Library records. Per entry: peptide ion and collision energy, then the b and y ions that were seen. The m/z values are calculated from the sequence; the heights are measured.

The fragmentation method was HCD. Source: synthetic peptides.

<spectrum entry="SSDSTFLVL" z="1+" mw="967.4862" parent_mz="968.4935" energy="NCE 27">
<peak_mz>175.071 231.170 290.098 344.254 377.130 478.178 491.323 625.246 738.330 837.399</peak_mz>
<height>2.3 16.1 19.5 3.4 16.1 19.5 6.9 70.1 100.0 47.1</height>
<assignment>"b2" "y2" "b3" "y3" "b4" "b5" "y4" "b6" "b7" "b8"</assignment>
</spectrum>

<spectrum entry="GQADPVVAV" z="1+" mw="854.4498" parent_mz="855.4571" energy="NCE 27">
<peak_mz>186.087 257.124 288.192 372.151 469.204 484.313 568.273 599.340 667.341 670.377 738.378</peak_mz>
<height>7.0 3.0 5.0 15.0 5.0 47.0 49.0 3.0 100.0 1.0 44.0</height>
<assignment>"b2" "b3" "y3" "b4" "b5" "y5" "b6" "y6" "b7" "y7" "b8"</assignment>
</spectrum>

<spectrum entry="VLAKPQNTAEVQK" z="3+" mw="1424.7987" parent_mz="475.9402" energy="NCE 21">
<peak_mz>213.160 426.751 503.282 507.764 571.812 574.320 607.330 663.872 675.367 1014.521</peak_mz>
<height>14.0 1.0 2.0 8.0 3.0 3.0 100.0 33.0 1.0 4.0</height>
<assignment>"b2" "b8^2" "y4" "y9^2" "y10^2" "y5" "y11^2" "y12^2" "y6" "y9"</assignment>
</spectrum>

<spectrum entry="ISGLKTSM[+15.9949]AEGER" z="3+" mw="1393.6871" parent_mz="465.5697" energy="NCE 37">
<peak_mz>175.119 201.123 258.145 361.183 490.226 512.740 561.263 597.793 641.309 708.298 795.330 896.378 1024.473</peak_mz>
<height>60.0 28.6 17.1 77.1 28.6 42.8 54.3 8.6 22.9 14.3 51.4 100.0 20.0</height>
<assignment>"y1" "b2" "b3" "y3" "y4" "y9^2" "y5" "y11^2" "y12^2" "y6" "y7" "y8" "y9"</assignment>
</spectrum>

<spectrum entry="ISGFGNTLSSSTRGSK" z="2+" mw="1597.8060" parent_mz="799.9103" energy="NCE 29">
<peak_mz>147.113 201.123 234.145 258.145 291.166 405.213 512.275 548.315 569.297 576.278 597.807 635.347 671.341 677.325 699.852 722.379 726.857 743.368 790.409 809.411 922.495 1023.543 1137.586 1194.607 1341.676 1398.697 1485.729</peak_mz>
<height>11.0 13.0 5.0 11.0 6.0 4.0 4.0 6.0 8.0 7.0 21.0 15.0 28.0 9.0 71.0 30.0 6.0 100.0 19.0 92.0 54.0 35.0 22.0 52.0 7.0 17.0 7.0</height>
<assignment>"y1" "b2" "y2" "b3" "y3" "b4" "y10^2" "y5" "y11^2" "b6" "y12^2" "y6" "y13^2" "b7" "y14^2" "y7" "b15^2" "y15^2" "b8" "y8" "y9" "y10" "y11" "y12" "y13" "y14" "y15"</assignment>
</spectrum>

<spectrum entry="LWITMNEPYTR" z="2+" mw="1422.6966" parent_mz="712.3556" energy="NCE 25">
<peak_mz>175.119 276.167 300.171 413.255 514.302 536.283 562.774 645.343 655.814 665.325 759.386 779.368 888.428 910.409 1011.456 1124.541 1310.620</peak_mz>
<height>3.0 2.0 100.0 15.0 7.0 28.0 8.0 4.0 8.0 10.0 2.0 32.0 5.0 29.0 89.0 78.0 2.0</height>
<assignment>"y1" "y2" "b2" "b3" "b4" "y4" "y9^2" "b5" "y10^2" "y5" "b6" "y6" "b7" "y7" "y8" "y9" "y10"</assignment>
</spectrum>

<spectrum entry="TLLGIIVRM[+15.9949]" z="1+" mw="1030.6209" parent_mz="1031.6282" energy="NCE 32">
<peak_mz>166.053 385.245 498.329 611.413 710.481 866.582</peak_mz>
<height>20.0 62.0 77.0 43.0 13.0 100.0</height>
<assignment>"y1" "b4" "b5" "b6" "b7" "b8"</assignment>
</spectrum>

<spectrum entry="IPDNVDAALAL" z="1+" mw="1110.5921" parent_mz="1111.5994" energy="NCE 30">
<peak_mz>211.144 326.171 440.214 539.282 654.309 725.346 796.384 909.468 980.505 998.515</peak_mz>
<height>6.0 4.0 24.0 34.0 43.0 27.0 100.0 28.0 15.0 4.0</height>
<assignment>"b2" "b3" "b4" "b5" "b6" "b7" "b8" "b9" "b10" "y10"</assignment>
</spectrum>

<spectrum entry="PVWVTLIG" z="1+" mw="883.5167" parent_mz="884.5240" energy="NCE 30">
<peak_mz>197.128 383.208 482.276 583.324 696.408</peak_mz>
<height>30.0 100.0 99.0 32.0 26.0</height>
<assignment>"b2" "b3" "b4" "b5" "b6"</assignment>
</spectrum>

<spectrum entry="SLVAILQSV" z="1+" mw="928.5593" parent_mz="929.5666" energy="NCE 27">
<peak_mz>201.123 300.192 333.177 371.229 446.261 484.313 559.345 597.397 630.382 725.456 729.451 812.488</peak_mz>
<height>4.0 18.0 11.0 86.0 14.0 100.0 8.0 46.0 6.0 14.0 3.0 17.0</height>
<assignment>"b2" "b3" "y3" "b4" "y4" "b5" "y5" "b6" "y6" "b7" "y7" "b8"</assignment>
</spectrum>

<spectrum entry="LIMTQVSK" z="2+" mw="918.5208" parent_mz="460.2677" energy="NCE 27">
<peak_mz>147.113 227.175 234.145 333.213 347.184 461.272 562.320 693.360 806.444</peak_mz>
<height>1.0 23.0 3.0 3.0 2.0 2.0 15.0 100.0 11.0</height>
<assignment>"y1" "b2" "y2" "y3" "y6^2" "y4" "y5" "y6" "y7"</assignment>
</spectrum>